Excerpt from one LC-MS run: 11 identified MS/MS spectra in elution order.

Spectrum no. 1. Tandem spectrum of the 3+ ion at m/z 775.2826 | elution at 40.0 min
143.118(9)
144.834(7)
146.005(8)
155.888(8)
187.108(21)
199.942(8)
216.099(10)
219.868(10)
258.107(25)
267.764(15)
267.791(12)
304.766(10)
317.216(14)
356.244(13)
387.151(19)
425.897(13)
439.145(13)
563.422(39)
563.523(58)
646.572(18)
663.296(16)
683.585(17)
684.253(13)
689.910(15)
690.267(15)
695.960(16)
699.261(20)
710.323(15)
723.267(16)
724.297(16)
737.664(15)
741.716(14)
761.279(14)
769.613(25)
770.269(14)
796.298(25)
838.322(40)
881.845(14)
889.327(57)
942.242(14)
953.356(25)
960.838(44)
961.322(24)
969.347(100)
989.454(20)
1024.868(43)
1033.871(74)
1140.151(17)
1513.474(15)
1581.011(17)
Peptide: (+43.01)-DVEC(+57.02)GEGHFC(+57.02)HDNQTC(+57.02)C(+57.02)R (0.90)
Calculated monoisotopic mass: 2322.8259 Da; Protein's organism: Homo sapiens
Ion assignments: 838.32: y6, 953.36: y7, 699.26: y10^2, 796.30: y12^2, 889.33: y14^2, 969.35: y15^2, 1033.87: y16^2, 258.11: b2, 387.15: b3, 960.84: y15-NH3^2, 1024.87: y16-H2O^2, 769.61: precursor-NH3^3

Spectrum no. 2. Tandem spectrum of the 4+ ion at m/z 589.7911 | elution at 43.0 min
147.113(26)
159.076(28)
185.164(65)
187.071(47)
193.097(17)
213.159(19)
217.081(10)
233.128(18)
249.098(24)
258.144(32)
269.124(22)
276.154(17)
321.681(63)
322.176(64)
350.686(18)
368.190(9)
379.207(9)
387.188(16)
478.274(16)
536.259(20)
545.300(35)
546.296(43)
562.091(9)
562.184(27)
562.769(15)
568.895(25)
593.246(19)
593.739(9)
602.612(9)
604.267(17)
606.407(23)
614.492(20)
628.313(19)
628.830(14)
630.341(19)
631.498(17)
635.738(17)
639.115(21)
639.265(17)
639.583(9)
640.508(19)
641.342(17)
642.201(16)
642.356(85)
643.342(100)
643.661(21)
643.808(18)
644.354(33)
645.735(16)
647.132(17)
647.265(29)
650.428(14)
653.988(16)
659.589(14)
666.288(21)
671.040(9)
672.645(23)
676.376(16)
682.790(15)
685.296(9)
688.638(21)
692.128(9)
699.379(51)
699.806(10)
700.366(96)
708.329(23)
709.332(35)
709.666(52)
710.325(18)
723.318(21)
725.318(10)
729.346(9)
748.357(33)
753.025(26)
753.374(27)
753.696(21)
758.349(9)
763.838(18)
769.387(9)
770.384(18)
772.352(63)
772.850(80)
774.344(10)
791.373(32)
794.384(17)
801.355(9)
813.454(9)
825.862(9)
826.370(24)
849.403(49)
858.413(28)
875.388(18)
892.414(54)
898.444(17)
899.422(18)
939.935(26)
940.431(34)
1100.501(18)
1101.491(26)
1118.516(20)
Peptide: VLQHYQESDKGEELGPGNVQ(+0.98)K (0.95)
Calculated monoisotopic mass: 2355.1343 Da; Protein's organism: Homo sapiens
Ion assignments: 147.11: y1, 276.15: y2, 546.30: y5, 643.34: y6, 322.18: y6^2, 700.37: y7, 350.69: y7^2, 813.45: y8, 536.26: y10^2, 628.83: y12^2, 794.38: y15^2, 858.41: y16^2, 939.94: y17^2, 672.65: y18^3, 753.03: y20^3, 213.16: b2, 478.27: b4, 641.34: b5, 769.39: b6, 898.44: b7, 1100.50: b9, 772.35: b13^2, 258.14: y2-H2O, 849.40: y16-H2O^2, 763.84: b13-NH3^2, 185.16: a2, 269.12: internal PGN, 379.21: internal LQH, 772.85: b13^2 isotope, 940.43: y17^2 isotope

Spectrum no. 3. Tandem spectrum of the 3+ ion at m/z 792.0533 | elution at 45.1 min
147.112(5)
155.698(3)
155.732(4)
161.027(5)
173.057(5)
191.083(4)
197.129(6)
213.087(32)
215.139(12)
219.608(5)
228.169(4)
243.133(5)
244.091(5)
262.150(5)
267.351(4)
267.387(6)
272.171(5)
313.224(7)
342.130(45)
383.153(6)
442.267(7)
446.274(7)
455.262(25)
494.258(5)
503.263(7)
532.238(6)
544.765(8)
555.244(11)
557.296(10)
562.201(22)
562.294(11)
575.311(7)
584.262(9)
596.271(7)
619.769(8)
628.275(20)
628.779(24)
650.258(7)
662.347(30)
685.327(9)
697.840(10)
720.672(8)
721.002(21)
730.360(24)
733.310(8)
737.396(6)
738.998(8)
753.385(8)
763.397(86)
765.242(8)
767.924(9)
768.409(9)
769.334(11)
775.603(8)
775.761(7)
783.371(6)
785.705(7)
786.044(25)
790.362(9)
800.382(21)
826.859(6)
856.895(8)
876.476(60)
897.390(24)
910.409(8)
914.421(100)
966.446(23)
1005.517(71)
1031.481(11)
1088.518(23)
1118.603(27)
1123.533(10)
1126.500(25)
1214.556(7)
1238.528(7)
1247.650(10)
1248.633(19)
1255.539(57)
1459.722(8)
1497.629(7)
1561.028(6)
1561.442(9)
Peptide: KAIEDEGGNPDEIEITSEGNKK with an M+1 precursor (0.90)
Calculated monoisotopic mass: 2372.1343 Da; Protein's organism: Homo sapiens
Ion assignments: 147.11: y1, 446.27: y4, 575.31: y5, 662.35: y6, 763.40: y7, 876.48: y8, 1005.52: y9, 503.26: y9^2, 1118.60: y10, 1247.65: y11, 1459.72: y13, 730.36: y13^2, 966.45: y18^2, 313.22: b3, 442.27: b4, 557.30: b5, 800.38: b8, 914.42: b9, 1126.50: b11, 1255.54: b12, 628.28: b12^2, 494.26: y9-H2O^2, 897.39: b9-NH3, 555.24: b11-NH3^2, 1238.53: b12-NH3, 619.77: b12-NH3^2, 785.71: precursor-H2O^3, 786.04: precursor-NH3^3, 197.13: internal IT-H2O, 213.09: internal PD, 215.14: internal IT, 243.13: internal IE, 244.09: internal EGG, 342.13: internal PDE, 628.78: b12^2 isotope

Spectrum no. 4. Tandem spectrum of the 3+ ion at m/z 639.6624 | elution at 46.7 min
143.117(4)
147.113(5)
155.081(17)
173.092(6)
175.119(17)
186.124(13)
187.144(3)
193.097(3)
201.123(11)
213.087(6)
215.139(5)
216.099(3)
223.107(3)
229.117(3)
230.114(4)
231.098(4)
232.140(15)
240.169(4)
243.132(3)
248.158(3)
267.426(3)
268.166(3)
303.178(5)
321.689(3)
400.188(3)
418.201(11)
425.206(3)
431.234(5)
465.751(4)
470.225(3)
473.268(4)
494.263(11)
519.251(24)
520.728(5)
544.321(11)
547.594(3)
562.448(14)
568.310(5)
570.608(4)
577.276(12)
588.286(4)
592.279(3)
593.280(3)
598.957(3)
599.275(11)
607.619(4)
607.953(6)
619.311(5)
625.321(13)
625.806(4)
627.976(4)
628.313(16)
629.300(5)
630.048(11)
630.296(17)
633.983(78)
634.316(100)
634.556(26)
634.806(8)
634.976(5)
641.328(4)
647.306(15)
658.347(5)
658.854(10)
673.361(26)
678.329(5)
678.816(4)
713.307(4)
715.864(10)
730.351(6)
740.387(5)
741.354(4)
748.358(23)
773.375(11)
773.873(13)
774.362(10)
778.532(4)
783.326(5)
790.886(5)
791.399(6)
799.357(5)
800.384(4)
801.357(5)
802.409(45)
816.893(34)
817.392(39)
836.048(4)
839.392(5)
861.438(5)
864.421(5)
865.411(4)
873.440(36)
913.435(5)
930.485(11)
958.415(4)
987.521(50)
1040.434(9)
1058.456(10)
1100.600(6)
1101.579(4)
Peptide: (+43.01)-KLSDDNTIGKEEIQQR (0.99)
Calculated monoisotopic mass: 1915.9599 Da; Protein's organism: Homo sapiens
Ion assignments: 175.12: y1, 303.18: y2, 431.23: y3, 544.32: y4, 673.36: y5, 802.41: y6, 930.49: y7, 465.75: y7^2, 987.52: y8, 494.26: y8^2, 1100.60: y9, 658.35: y11^2, 715.86: y12^2, 773.38: y13^2, 816.89: y14^2, 873.44: y15^2, 864.42: y15-H2O^2, 268.17: b2-NH3, 470.23: b4-NH3, 799.36: b7-H2O, 400.19: b7-H2O^2, 913.44: b8-NH3, 678.33: b12-H2O^2, 678.82: b12-NH3^2, 633.98: precursor-NH3^3, 634.32: precursor-NH3^3 isotope, 773.87: y13^2 isotope, 817.39: y14^2 isotope

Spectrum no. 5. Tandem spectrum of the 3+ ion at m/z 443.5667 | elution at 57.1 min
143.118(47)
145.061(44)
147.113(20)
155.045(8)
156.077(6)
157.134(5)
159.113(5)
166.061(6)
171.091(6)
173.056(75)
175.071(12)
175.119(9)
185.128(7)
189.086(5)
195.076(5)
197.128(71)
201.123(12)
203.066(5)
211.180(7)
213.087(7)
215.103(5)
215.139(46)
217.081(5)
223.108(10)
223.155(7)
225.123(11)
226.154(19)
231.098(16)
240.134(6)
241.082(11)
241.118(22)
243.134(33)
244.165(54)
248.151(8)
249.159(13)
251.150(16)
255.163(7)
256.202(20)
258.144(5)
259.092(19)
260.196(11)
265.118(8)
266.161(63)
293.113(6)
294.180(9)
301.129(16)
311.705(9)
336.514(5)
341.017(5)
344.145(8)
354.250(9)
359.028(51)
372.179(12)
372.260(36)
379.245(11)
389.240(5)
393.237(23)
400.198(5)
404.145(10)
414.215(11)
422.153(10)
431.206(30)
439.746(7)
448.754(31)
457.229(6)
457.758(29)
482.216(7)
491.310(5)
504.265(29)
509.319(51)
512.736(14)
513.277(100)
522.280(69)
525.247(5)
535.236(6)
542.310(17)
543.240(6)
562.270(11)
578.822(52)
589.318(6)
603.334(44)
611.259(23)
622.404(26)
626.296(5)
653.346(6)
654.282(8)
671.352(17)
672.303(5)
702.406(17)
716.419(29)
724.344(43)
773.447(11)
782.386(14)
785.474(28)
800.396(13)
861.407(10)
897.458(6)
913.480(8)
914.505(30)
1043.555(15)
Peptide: (+43.01)-EIEEYIHKPK (0.99)
Calculated monoisotopic mass: 1327.6772 Da; Protein's organism: Homo sapiens
Ion assignments: 147.11: y1, 244.17: y2, 372.26: y3, 509.32: y4, 255.16: y4^2, 622.40: y5, 311.71: y5^2, 785.47: y6, 393.24: y6^2, 914.51: y7, 457.76: y7^2, 1043.56: y8, 522.28: y8^2, 578.82: y9^2, 173.06: b1, 226.15: y2-H2O, 354.25: y3-H2O, 491.31: y4-H2O, 448.75: y7-H2O^2, 513.28: y8-H2O^2, 145.06: a1, 258.14: a2, 372.18: internal IEE, 379.25: internal IHK, 404.15: internal EEY-H2O, 414.22: internal YIH, 422.15: internal EEY, 535.24: internal IEEY, 542.31: internal YIHK

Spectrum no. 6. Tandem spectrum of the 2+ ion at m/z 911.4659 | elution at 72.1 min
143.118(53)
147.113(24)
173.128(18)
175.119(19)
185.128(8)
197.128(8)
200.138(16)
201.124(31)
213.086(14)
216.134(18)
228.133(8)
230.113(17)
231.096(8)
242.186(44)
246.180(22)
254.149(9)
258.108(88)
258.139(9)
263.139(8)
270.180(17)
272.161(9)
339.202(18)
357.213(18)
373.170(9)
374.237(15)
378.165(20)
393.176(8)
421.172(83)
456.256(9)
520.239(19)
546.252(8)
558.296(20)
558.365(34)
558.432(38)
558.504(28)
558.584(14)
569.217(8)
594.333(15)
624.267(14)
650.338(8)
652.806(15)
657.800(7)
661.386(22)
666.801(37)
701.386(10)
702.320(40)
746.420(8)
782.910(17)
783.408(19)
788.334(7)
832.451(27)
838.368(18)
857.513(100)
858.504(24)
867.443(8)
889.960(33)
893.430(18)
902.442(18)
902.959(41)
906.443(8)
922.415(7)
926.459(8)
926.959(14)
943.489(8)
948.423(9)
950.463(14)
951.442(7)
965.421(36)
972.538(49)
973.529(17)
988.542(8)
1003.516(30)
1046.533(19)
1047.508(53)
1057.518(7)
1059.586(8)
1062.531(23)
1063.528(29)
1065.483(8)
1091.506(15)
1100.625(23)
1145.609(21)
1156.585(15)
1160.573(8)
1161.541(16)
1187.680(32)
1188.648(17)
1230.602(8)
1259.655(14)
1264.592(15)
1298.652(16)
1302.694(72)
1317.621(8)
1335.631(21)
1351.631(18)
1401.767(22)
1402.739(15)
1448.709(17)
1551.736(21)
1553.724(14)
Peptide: (+43.01)-DVYVDSKDPVSSLQVK (0.99)
Calculated monoisotopic mass: 1820.9156 Da; Protein's organism: Homo sapiens
Ion assignments: 147.11: y1, 246.18: y2, 374.24: y3, 661.39: y6, 857.51: y8, 972.54: y9, 1100.63: y10, 1187.68: y11, 594.33: y11^2, 1302.69: y12, 1401.77: y13, 701.39: y13^2, 782.91: y14^2, 832.45: y15^2, 258.11: b2, 421.17: b3, 520.24: b4, 965.42: b8, 1161.54: b10, 1335.63: b12, 1448.71: b13, 357.21: y3-NH3, 1317.62: b12-H2O, 230.11: a2, 393.18: a3, 902.44: precursor-H2O^2, 902.96: precursor-NH3^2, 173.13: internal SL-CO, 197.13: internal PV, 200.14: internal QV-CO, 201.12: internal SL, 213.09: internal DP, 216.13: internal SK, 228.13: internal QV, 263.14: internal VY, 378.17: internal YVD, 783.41: y14^2 isotope

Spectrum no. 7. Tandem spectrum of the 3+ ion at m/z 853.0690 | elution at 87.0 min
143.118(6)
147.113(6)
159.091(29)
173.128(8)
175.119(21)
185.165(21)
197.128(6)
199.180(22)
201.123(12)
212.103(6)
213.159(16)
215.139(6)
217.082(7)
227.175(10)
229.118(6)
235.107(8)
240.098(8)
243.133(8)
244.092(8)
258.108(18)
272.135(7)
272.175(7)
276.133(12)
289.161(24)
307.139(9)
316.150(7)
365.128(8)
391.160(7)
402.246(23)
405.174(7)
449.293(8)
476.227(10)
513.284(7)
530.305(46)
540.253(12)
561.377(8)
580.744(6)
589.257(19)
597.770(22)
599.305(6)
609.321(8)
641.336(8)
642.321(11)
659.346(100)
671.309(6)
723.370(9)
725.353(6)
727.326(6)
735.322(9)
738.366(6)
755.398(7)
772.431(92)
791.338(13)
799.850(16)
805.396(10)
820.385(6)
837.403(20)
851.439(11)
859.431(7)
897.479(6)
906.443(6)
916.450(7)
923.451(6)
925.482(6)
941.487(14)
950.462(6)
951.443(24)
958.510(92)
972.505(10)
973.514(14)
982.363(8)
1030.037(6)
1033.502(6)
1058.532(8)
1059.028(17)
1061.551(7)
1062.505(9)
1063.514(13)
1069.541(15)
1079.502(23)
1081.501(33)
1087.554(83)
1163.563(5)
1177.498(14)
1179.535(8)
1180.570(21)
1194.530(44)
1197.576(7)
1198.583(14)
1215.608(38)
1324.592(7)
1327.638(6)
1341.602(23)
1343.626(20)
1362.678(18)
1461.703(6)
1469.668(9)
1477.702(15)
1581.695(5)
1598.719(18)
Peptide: IVVHC(+57.02)NNNQDFQEWLEQLNR with an M+1 precursor (0.90)
Calculated monoisotopic mass: 2555.1976 Da; Protein's organism: Homo sapiens
Ion assignments: 175.12: y1, 289.16: y2, 402.25: y3, 530.31: y4, 659.35: y5, 772.43: y6, 958.51: y7, 1087.55: y8, 1215.61: y9, 1362.68: y10, 1477.70: y11, 213.16: b2, 449.29: b4, 609.32: b5, 837.40: b7, 951.44: b8, 476.23: b8^2, 1079.50: b9, 540.25: b9^2, 1194.53: b10, 597.77: b10^2, 1341.60: b11, 671.31: b11^2, 1469.67: b12, 799.85: b13^2, 272.14: y2-NH3, 513.28: y4-NH3, 641.34: y5-H2O, 642.32: y5-NH3, 755.40: y6-NH3, 941.49: y7-NH3, 1069.54: y8-H2O, 1198.58: y9-NH3, 599.31: y9-H2O^2, 820.39: b7-NH3, 1177.50: b10-NH3, 589.26: b10-NH3^2, 791.34: b13-NH3^2, 185.17: a2, 923.45: a8, 215.14: internal LE-CO, 240.10: internal QE-H2O, 243.13: internal LE, 244.09: internal QD, 258.11: internal QE, 276.13: internal FQ, 391.16: internal QDF, 405.17: internal FQE, 159.09: imm(W)

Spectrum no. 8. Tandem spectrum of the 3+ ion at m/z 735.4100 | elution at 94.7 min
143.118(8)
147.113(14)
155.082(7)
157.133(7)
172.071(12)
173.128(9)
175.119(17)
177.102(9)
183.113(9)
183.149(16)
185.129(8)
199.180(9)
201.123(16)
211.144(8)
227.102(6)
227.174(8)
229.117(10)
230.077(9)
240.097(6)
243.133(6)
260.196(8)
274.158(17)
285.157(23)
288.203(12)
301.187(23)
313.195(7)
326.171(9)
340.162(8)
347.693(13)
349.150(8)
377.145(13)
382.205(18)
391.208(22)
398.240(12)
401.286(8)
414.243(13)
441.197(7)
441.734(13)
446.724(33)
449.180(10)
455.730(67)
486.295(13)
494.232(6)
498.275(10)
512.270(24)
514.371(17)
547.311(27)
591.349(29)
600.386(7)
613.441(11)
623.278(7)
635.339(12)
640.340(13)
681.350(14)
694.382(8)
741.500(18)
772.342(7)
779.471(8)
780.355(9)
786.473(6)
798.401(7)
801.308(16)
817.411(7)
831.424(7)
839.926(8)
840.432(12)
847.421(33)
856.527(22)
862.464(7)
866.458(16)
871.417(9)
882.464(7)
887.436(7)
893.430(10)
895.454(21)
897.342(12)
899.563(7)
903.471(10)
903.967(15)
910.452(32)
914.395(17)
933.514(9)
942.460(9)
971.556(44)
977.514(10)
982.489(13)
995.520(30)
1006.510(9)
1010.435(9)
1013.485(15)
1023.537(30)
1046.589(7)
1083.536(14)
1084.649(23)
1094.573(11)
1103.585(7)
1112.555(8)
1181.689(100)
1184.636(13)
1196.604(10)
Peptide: (+43.01)-RIPHFSELPLDDQVILLR (0.99)
Calculated monoisotopic mass: 2203.2113 Da; Protein's organism: Homo sapiens
Ion assignments: 175.12: y1, 288.20: y2, 401.29: y3, 514.37: y4, 613.44: y5, 741.50: y6, 856.53: y7, 971.56: y8, 1181.69: y10, 591.35: y10^2, 313.20: b2, 547.31: b4, 274.16: b4^2, 694.38: b5, 347.69: b5^2, 391.21: b6^2, 910.45: b7, 455.73: b7^2, 1023.54: b8, 512.27: b8^2, 382.21: b6-H2O^2, 893.43: b7-NH3, 446.72: b7-H2O^2, 1006.51: b8-NH3, 183.15: internal IP-CO, 199.18: internal IL-CO, 201.12: internal LD-CO, 211.14: internal IP, 227.17: internal IL, 229.12: internal LD, 243.13: internal EL, 326.17: internal PLD, 441.20: internal PLDD

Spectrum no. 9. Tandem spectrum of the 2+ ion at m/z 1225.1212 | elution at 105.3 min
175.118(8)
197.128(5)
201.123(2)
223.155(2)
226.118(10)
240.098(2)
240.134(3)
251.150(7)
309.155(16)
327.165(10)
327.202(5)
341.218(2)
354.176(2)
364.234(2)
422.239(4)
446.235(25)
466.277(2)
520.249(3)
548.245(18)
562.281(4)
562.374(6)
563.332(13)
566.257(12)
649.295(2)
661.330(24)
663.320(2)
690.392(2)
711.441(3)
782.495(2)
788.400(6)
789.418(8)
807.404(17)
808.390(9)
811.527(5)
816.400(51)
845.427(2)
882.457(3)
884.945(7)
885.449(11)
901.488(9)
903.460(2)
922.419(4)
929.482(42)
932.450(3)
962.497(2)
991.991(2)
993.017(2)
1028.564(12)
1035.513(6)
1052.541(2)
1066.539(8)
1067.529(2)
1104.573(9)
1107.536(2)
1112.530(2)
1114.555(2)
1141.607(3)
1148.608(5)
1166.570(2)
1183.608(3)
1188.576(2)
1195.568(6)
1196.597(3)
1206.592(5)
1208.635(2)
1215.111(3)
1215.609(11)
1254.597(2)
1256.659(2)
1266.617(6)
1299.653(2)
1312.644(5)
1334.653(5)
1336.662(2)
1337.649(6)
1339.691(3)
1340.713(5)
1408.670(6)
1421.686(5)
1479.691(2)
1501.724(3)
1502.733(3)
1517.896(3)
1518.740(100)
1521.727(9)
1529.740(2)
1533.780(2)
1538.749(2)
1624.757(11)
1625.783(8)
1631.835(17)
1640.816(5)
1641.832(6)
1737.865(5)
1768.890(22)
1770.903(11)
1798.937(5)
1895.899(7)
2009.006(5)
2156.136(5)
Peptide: (+42.01)-QAPQTIHLPSGEILDVFDAAER (0.99)
Calculated monoisotopic mass: 2448.2285 Da; Protein's organism: Homo sapiens
Ion assignments: 175.12: y1, 446.24: y4, 807.40: y7, 922.42: y8, 1035.51: y9, 1148.61: y10, 1334.65: y12, 1421.69: y13, 1518.74: y14, 1631.84: y15, 1768.89: y16, 884.95: y16^2, 1104.57: y20^2, 1028.56: b9, 1501.72: y14-NH3, 309.16: internal PQT-H2O, 327.17: internal PQT, 364.23: internal IHL, 690.39: internal PQTIHL, 885.45: y16^2 isotope, 1502.73: y14-NH3 isotope

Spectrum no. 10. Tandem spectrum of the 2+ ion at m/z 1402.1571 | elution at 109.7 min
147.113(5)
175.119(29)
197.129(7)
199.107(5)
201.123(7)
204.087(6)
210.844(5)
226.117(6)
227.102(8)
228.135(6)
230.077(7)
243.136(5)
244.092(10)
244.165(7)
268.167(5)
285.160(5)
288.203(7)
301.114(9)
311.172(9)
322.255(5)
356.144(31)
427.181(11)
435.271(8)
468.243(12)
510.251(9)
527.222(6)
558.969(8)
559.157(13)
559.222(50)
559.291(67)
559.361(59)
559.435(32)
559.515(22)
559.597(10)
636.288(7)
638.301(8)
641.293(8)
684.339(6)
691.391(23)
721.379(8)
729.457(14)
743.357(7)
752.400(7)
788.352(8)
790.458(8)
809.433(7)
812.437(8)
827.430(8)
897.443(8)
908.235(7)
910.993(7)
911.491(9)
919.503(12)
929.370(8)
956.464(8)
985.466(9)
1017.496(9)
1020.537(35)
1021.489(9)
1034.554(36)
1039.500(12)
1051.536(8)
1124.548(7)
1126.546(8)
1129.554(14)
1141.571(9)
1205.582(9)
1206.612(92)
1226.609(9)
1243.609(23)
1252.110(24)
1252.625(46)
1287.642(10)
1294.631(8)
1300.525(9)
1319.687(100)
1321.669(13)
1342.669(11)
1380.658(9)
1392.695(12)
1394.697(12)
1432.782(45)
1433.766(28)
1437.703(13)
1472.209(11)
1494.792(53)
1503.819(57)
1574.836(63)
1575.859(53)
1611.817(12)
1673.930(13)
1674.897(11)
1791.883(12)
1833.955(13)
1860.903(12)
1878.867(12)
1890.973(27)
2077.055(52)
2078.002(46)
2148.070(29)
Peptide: NDAPEEAGEGC(+57.02)VAAILGETEVQQFLR (0.99)
Calculated monoisotopic mass: 2802.3130 Da; Protein's organism: Homo sapiens
Ion assignments: 175.12: y1, 288.20: y2, 435.27: y3, 691.39: y5, 790.46: y6, 919.50: y7, 1020.54: y8, 1206.61: y10, 1319.69: y11, 1432.78: y12, 1503.82: y13, 1574.84: y14, 1673.93: y15, 1833.96: y16, 1890.97: y17, 2077.06: y19, 2148.07: y20, 1252.11: y23^2, 1287.64: y24^2, 230.08: b2, 301.11: b3, 1300.53: b13, 1243.61: y23-NH3^2, 244.09: internal GEG, 356.14: internal PEE, 427.18: internal APEE

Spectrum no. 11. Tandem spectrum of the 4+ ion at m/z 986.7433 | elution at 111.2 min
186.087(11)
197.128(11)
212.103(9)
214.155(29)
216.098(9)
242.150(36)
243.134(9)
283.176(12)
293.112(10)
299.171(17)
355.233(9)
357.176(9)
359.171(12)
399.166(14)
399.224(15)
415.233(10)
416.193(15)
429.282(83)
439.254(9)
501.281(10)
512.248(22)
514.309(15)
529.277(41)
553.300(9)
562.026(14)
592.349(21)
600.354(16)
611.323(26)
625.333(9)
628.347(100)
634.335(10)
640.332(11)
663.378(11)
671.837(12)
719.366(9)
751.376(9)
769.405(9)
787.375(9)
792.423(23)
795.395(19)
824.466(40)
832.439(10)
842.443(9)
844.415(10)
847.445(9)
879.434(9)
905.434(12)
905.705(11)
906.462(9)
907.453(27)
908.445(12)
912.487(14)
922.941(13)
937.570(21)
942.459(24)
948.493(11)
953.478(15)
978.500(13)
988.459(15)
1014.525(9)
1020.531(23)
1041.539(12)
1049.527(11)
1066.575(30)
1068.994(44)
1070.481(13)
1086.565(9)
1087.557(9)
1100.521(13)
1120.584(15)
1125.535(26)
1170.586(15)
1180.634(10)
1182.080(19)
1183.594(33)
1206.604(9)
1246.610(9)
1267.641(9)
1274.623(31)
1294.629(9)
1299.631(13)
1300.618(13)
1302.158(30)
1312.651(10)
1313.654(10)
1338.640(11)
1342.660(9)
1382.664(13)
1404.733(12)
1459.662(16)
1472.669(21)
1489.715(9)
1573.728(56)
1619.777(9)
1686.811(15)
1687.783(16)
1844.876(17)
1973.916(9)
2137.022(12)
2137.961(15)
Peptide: NPFGLVPVLENSQGQLIYESAITC(+57.02)EYLDEAYPGKK with an M+1 precursor (0.90)
Calculated monoisotopic mass: 3941.9397 Da; Protein's organism: Homo sapiens
Ion assignments: 429.28: y4, 592.35: y5, 663.38: y6, 792.42: y7, 907.45: y8, 1020.53: y9, 1183.59: y10, 1312.65: y11, 1472.67: y12, 1573.73: y13, 787.38: y13^2, 1686.81: y14, 879.43: y15^2, 1844.88: y16, 922.94: y16^2, 1973.92: y17, 1068.99: y18^2, 1125.54: y19^2, 1182.08: y20^2, 1274.62: y22^2, 1338.64: y23^2, 212.10: b2, 359.17: b3, 416.19: b4, 529.28: b5, 628.35: b6, 824.47: b8, 1180.63: b11, 1294.63: y11-H2O, 399.17: b4-NH3, 512.25: b5-NH3, 611.32: b6-NH3, 501.28: a5, 600.35: a6, 186.09: internal QG, 197.13: internal VP, 214.16: internal QL-CO, 216.10: internal SQ, 242.15: internal QL, 243.13: internal LE, 283.18: internal PGK, 293.11: internal YE, 299.17: internal GQL, 355.23: internal QLI, 357.18: internal LEN, 415.23: internal PFGL, 439.25: internal PVLE, 553.30: internal PVLEN, 640.33: internal PVLENS, 1313.65: y11 isotope

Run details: Origin (species): Homo sapiens. The sample: strain: NB4; material: cells; medium: RPMI-1640; method: label-free nanoLC-MS/MS, Q Exactive, Top10 HCD. Digestion protease: trypsin. Frag. method: HCD.